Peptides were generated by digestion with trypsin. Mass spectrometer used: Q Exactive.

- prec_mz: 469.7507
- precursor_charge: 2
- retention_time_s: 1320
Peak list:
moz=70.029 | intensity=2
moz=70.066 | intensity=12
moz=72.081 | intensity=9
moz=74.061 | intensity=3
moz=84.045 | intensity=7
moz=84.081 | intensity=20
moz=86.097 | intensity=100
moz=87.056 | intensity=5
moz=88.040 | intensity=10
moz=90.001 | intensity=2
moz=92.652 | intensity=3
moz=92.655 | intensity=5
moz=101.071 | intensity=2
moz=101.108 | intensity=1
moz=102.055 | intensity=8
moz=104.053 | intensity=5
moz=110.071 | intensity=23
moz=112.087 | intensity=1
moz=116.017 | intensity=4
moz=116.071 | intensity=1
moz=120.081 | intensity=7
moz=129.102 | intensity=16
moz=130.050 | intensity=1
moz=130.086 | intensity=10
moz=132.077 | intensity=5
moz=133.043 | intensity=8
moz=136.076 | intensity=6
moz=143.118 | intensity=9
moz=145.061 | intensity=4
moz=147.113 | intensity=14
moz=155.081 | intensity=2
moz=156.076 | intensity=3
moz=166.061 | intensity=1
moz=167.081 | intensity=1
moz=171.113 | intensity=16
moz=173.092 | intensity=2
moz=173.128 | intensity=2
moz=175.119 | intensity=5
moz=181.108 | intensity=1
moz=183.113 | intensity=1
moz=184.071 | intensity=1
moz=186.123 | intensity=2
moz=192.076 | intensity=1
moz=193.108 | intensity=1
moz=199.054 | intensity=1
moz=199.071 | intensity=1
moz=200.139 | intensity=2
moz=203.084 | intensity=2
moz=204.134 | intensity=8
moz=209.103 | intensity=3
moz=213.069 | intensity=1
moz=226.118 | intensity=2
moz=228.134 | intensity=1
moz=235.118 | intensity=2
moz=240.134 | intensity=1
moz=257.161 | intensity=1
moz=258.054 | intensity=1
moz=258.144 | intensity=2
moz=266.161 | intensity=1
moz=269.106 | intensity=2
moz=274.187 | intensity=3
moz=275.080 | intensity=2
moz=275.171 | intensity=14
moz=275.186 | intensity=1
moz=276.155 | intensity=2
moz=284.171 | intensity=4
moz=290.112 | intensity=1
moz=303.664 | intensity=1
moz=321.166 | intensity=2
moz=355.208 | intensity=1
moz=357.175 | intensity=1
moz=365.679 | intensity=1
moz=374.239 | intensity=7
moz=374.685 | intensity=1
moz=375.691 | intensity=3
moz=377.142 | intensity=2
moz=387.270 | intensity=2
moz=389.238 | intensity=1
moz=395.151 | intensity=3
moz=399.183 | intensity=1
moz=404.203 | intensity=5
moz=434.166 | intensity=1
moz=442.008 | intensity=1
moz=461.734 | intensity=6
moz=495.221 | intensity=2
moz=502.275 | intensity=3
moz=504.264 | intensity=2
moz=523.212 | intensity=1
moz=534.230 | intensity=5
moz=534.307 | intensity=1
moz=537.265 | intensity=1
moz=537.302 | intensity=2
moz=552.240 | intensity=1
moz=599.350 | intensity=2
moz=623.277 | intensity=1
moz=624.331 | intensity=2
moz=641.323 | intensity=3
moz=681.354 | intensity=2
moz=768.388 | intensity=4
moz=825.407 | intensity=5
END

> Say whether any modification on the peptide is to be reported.
Nope.

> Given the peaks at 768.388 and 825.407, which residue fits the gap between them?
The gap comes to 57.019. The residue that fits is glycine (G), residue mass 57.021.

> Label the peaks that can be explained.
147.113: y1 +K; 204.134: y2 +G; 275.171: y3 +A; 374.239: y4 +V; 537.302: y5 +Y; 624.331: y6 +S; 681.354: y7 +G; 768.388: y8 +S; 825.407: y9 +G; 171.113: b2 +LG; 258.144: b3 +S; 129.102: y1-H2O; 130.086: y1-NH3; 186.123: y2-H2O; 257.161: y3-H2O; 303.664: y6-H2O++; 375.691: y8-H2O++; 404.203: y9-H2O++; 240.134: b3-H2O; 143.118: a2; 145.061: int. GS; 228.134: int. VAG; 72.081: immonium V; 84.081: immonium K-NH3; 86.097: immonium L/I; 101.108: immonium K; 136.076: immonium Y

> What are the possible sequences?
LGSGSYVAGK
Est. probability: 0.99
Not ruled out: none

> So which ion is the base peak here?
m/z 86.097 is labelled immonium L/I, which refers to the immonium ion of leucine or isoleucine.